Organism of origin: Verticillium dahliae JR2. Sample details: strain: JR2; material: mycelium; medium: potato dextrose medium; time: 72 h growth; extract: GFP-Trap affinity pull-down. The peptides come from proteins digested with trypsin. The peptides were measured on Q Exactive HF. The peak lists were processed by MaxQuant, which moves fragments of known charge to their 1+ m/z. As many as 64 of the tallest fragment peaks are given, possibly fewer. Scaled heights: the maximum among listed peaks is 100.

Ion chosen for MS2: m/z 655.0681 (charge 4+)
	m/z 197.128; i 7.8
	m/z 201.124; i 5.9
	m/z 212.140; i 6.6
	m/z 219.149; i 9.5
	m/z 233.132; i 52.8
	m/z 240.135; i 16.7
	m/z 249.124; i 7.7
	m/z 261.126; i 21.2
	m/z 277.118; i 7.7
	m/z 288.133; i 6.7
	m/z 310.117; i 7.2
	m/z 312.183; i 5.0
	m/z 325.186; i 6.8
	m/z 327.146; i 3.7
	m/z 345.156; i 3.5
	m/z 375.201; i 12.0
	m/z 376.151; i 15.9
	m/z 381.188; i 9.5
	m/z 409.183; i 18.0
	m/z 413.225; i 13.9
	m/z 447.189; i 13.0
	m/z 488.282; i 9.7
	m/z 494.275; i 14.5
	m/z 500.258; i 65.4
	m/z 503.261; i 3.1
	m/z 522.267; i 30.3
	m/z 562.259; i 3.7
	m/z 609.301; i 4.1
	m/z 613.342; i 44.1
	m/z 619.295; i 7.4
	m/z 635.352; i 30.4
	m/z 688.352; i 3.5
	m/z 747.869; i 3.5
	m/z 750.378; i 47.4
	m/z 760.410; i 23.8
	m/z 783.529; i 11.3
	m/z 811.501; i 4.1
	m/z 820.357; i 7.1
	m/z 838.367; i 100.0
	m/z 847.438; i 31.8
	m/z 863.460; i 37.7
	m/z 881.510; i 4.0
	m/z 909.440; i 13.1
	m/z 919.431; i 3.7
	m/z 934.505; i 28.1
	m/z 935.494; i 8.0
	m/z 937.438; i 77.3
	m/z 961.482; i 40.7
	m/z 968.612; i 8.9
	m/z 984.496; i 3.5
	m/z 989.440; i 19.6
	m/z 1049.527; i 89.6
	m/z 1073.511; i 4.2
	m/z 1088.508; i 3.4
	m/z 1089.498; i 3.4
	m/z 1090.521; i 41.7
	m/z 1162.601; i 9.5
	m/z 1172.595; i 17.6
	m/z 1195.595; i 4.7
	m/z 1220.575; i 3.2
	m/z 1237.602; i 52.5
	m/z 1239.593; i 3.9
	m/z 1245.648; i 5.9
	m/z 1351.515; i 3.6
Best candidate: VGDHISGGDVWGTVFENSFISTHR - confident, 99%
Monoisotopic mass: 2616.2357 Da | Precursor mass error: +2.9 ppm | Share of listed intensity explained: 55% | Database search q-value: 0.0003 | Precursor neutral mass: 2616.243 Da | Order not shown by the fragments: V1-H4, G7-D9, G12-V14, T22-R24
What each peak is:
201.124 → internal IS
249.124 → internal FE-CO
277.118 → internal FE
310.117 → internal GDH
327.146 → internal WGT-H2O
345.156 → internal WGT
381.188 → a4
409.183 → b4
413.225 → y3
494.275 → a5
500.258 → y4
522.267 → b5
562.259 → b11 2+
609.301 → b6
613.342 → y5
619.295 → y10 2+
747.869 → y13 2+
760.410 → y6
820.357 → b9-H2O
838.367 → b9
847.438 → y7
909.440 → a10
919.431 → b10-H2O
937.438 → b10
961.482 → y8
1073.511 → y9-NH3
1090.521 → y9
1220.575 → y10-NH3
1237.602 → y10